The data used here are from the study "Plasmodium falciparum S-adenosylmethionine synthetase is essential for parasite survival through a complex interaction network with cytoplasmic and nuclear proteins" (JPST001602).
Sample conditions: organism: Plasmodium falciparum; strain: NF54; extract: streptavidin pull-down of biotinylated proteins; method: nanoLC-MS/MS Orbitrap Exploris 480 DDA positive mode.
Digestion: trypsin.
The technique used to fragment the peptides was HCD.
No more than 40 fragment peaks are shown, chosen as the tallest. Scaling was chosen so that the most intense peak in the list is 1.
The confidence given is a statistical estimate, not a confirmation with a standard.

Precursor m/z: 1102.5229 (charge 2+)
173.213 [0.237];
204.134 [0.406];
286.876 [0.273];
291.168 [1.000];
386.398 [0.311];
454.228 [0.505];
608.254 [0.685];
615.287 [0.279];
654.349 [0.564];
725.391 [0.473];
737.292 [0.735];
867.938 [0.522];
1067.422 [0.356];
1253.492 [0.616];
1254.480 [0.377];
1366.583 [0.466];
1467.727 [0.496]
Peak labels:
- y2, 204.134
- y3, 291.168
- y4, 454.228
- y6, 654.349
- y7, 725.391
- y13, 1467.727
- b5, 608.254
- b6, 737.292
- b9, 1067.422
- b10, 1253.492
- b11, 1366.583
Possible sequences:
  C[Pyro-carbamidomethyl]VDIHESENWILASLYSGK (favoured)